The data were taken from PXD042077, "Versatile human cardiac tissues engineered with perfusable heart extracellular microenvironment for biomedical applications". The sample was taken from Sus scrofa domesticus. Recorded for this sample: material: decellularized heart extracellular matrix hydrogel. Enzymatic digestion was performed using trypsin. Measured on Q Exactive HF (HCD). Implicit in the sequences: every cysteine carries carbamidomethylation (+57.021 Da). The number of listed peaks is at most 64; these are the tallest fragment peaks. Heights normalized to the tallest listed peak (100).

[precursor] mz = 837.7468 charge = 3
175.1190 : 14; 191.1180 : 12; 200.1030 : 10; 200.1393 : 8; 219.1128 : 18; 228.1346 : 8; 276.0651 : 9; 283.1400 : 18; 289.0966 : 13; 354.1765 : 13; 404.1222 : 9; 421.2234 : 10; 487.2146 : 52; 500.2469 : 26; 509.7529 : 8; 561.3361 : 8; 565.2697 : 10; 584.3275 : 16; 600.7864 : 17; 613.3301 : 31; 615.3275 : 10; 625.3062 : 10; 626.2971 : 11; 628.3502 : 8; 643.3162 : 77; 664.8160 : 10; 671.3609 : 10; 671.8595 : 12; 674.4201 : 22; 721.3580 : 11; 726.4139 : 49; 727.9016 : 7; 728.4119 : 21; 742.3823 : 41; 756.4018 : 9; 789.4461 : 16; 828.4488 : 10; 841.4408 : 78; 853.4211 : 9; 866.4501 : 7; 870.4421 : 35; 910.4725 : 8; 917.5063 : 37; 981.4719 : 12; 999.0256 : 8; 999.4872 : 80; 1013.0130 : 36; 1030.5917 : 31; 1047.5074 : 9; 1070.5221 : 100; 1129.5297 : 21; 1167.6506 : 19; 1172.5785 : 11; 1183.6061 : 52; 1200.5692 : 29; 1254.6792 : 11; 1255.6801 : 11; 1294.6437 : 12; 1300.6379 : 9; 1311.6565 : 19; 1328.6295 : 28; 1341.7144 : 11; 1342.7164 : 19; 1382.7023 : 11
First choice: LRDDLLDCQAQLAEQVRPGQAD
Probability: 99%
Molecular formula: C103H171N33O38S; Precursor error: +0.1 ppm; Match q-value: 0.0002; Precursor neutral mass: 2510.219 Da; Order not shown by the fragments: L1-D4, C8-Q9, P18-D22
Peak annotations: 200.10 -> internal QA, 200.14 -> internal QV-CO, 228.13 -> internal QV, 276.07 -> internal DC, 283.14 -> internal PGQ, 289.10 -> internal CQ, 354.18 -> internal PGQA, 404.12 -> internal DCQ, 421.22 -> b7++, 487.21 -> y5, 500.25 -> b4, 565.27 -> b9++, 600.79 -> b10++, 613.33 -> b5, 625.31 -> y6-H2O, 643.32 -> y6, 664.82 -> b11++, 721.36 -> b12++, 726.41 -> b6, 742.38 -> y7, 841.44 -> b7, 853.42 -> y8-NH3, 870.44 -> y8, 981.47 -> y9-H2O, 999.49 -> y9, 1013.01 -> b17++, 1070.52 -> y10, 1129.53 -> b9, 1172.58 -> a10, 1183.61 -> y11, 1200.57 -> b10, 1294.64 -> y12-NH3, 1300.64 -> a11, 1311.66 -> y12, 1328.63 -> b11, 1382.70 -> y13